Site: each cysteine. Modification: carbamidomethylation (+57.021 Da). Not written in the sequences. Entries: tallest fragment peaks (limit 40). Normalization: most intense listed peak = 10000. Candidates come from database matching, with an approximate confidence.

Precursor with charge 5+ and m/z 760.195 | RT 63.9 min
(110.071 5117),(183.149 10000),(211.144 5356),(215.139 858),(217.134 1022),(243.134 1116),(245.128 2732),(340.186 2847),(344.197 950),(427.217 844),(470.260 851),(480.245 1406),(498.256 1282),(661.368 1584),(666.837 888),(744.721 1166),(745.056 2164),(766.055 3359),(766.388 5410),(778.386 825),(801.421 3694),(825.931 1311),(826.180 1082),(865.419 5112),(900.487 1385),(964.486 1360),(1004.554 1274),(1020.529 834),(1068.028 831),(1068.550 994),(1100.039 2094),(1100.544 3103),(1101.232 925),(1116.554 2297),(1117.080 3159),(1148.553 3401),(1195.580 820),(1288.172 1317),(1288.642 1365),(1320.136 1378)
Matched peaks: y7 778.39, y8 865.42, y9 964.49, y21+++ 766.06, b2 211.14, b3 340.19, b4 427.22, b5 498.26, y8-CH4SO 801.42, y9-CH4SO 900.49, b5-H2O 480.25, a2 183.15, a5 470.26, int. LE-CO 215.14, int. PF-CO 217.13, int. LE 243.13, int. PF 245.13, int. PFV 344.20, int. PIIAEH 661.37, immonium H 110.07, y21+++ 13C 766.39
Best match: PLESAPIIAEHPFVPPSAPTRPEVYHVSANAM(+15.99)SIR - highly likely, 90%
Modified residues: oxidation on M32
Molecular formula: C171H266N46O50S
Theoretical neutral mass: 3795.9407 Da
Matched intensity: 65%
From protein: Titin (TTN, Q8WZ42)
Protein positions: 29753-29787
Precursor neutral mass: 3795.939 Da

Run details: Organism(s): Homo sapiens. Sample details: clinical group: histologically normal; time: adult; material: heart; extract: SDS-PAGE gel protein fractionation; method: gel fractionation, LTQ Orbitrap Elite; fraction: 02. The protease here was trypsin. Dissociation method: HCD.